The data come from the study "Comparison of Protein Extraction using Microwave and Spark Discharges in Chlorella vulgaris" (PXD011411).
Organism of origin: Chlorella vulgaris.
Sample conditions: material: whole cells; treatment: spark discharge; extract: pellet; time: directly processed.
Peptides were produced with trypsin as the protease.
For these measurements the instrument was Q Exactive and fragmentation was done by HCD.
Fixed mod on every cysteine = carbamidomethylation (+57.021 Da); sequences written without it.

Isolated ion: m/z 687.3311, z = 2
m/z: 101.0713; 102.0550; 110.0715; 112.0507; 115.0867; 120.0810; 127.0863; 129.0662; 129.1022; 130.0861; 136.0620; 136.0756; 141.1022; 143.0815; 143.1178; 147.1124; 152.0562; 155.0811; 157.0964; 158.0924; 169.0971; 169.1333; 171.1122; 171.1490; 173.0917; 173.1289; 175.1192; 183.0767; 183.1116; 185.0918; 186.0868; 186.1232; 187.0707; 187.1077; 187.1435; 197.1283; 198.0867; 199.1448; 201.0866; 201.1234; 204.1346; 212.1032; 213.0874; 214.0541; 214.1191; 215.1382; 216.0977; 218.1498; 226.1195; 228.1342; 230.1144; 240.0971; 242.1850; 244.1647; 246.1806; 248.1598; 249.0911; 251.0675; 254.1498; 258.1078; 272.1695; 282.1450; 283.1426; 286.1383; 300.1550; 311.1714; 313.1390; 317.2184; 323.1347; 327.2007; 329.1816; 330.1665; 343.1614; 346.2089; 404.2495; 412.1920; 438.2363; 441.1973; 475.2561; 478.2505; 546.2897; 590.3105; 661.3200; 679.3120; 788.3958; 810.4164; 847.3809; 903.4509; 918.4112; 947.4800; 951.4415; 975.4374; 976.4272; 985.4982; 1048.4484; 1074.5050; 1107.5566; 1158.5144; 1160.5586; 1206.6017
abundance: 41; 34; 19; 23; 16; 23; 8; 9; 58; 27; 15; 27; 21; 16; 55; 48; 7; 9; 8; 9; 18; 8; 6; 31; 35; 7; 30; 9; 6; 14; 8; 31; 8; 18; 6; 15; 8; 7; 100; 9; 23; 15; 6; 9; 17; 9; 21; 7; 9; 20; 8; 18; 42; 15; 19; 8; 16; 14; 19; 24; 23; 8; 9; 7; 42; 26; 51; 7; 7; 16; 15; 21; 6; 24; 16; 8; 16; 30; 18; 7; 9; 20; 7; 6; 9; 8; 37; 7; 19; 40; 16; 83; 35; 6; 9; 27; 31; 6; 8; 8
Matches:
- EAVVGAADDAEGAAK | confident
Theoretical neutral mass: 1372.6470 Da
Precursor mass error: +0.4 ppm
Bond coverage: 11 of 14
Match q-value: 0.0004
Residues whose order the peaks leave open: E1-A2, A7-D8, G12-A13
Fragment ions: 102.0550 a(1), 129.1022 y(1)-18, 130.0861 y(1)-17, 147.1124 y(1), 173.0917 a(2), 183.0767 b(2)-18, 201.0866 b(2), 201.1234 y(2)-17, 218.1498 y(2), 228.1342 int(VGA), 258.1078 int(AAD), 282.1450 b(3)-18, 300.1550 b(3), 327.2007 int(AVVG), 329.1816 y(4)-17, 346.2089 y(4), 438.2363 b(5)-18, 475.2561 y(5), 546.2897 y(6), 661.3200 y(7), 847.3809 y(9), 918.4112 y(10), 975.4374 y(11), 1074.5050 y(12)